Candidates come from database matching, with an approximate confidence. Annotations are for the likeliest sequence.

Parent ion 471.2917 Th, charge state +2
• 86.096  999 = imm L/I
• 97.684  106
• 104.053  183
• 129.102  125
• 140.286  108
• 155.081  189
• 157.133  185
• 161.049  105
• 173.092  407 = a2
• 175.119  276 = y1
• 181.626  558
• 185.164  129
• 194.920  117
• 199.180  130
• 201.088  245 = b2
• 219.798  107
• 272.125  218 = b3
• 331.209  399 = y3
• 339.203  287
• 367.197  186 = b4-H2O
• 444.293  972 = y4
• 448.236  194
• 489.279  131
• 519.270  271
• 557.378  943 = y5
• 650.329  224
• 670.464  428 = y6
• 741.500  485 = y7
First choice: EAALILGVR
Confidence: confident, 99%
Formula: C42H76N12O12
Theoretical neutral mass: 940.5706 Da
Bonds covered: 6 of 8
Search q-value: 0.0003
Order not shown by the fragments: E1-A2, G7-V8

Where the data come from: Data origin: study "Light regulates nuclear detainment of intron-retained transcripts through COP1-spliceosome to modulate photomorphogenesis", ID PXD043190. The sample is from Arabidopsis thaliana. Proteins were digested with trypsin. The fragmentation method was HCD, and the measurements were made on Orbitrap Fusion.